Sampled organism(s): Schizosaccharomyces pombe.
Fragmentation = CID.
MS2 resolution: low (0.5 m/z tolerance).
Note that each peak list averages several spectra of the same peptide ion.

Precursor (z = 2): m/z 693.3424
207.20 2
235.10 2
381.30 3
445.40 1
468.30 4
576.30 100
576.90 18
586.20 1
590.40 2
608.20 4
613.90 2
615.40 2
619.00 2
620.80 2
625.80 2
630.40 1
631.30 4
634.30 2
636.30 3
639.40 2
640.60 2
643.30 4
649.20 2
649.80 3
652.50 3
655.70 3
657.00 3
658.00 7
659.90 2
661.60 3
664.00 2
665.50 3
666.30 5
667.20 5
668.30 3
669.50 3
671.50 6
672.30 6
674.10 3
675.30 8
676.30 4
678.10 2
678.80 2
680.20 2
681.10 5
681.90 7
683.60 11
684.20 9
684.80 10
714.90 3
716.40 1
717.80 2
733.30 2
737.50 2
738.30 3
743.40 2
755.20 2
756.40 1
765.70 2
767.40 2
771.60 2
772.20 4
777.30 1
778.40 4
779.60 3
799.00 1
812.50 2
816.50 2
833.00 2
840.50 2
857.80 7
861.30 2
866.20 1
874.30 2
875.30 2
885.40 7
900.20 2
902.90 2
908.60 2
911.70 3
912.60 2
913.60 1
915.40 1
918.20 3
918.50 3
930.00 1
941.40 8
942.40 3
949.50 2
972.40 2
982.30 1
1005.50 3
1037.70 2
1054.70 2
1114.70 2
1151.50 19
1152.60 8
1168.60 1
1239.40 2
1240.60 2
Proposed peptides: {"SFPLYFYSYAK": "confident"}
Modifications: none | Elemental formula: C71H92N12O17 | Theoretical neutral mass: 1384.6703 Da | Matched intensity: 41% | Bonds covered: 6 of 10 | Species: Schizosaccharomyces pombe
Annotated peaks: {"381.30": "y3", "468.30": "y4", "631.30": "y5", "778.40": "y6", "941.40": "y7", "1151.50": "y9", "576.30": "y9^2", "235.10": "b2", "608.20": "b5", "918.50": "b7", "1005.50": "b8", "590.40": "b5-H2O", "207.20": "a2", "684.20": "p-H2O^2", "942.40": "y7+i", "1152.60": "y9+i"}